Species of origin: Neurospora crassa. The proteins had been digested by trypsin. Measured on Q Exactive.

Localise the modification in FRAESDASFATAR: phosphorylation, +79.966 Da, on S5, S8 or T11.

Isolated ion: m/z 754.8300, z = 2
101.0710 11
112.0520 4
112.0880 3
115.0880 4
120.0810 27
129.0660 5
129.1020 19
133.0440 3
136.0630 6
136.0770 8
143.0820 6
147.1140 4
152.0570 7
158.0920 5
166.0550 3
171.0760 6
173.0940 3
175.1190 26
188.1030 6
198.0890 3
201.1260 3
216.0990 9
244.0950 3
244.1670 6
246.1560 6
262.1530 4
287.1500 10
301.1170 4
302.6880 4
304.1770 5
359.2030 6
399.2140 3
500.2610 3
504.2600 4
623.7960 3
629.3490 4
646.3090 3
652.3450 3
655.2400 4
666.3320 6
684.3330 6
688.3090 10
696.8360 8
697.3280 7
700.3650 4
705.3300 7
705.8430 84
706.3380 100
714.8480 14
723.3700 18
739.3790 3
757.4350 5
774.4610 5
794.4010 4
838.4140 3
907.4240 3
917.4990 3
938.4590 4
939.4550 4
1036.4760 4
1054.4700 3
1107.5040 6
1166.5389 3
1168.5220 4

On the basis of y6 at 652.3450, y7 at 723.3700 and y8 at 838.4140, the site that fits is S5, not S8. Judged by y6 at 652.3450, y7 at 723.3700 and y8 at 838.4140, the fit is to S5 and not to T11. Localized to S5: FRAES[Phospho]DASFATAR.

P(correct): 0.99
Matched peaks: y1 = 175.1190 | y2 = 246.1560 | y6 = 652.3450 | y7 = 723.3700 | y8 = 838.4140 | b2 = 304.1770 | b4 = 504.2600 | y1-NH3 = 158.0920 | y7-NH3 = 706.3380 | y9-H3PO4 = 907.4240 | y10-H3PO4 = 1036.4760 | y11-H3PO4 = 1107.5040 | b2-NH3 = 287.1500 | b6-H3PO4 = 688.3090 | p-H3PO4 2+ = 705.8430 | AT internal = 173.0940 | imm(R-NH3) = 112.0880 | imm(F) = 120.0810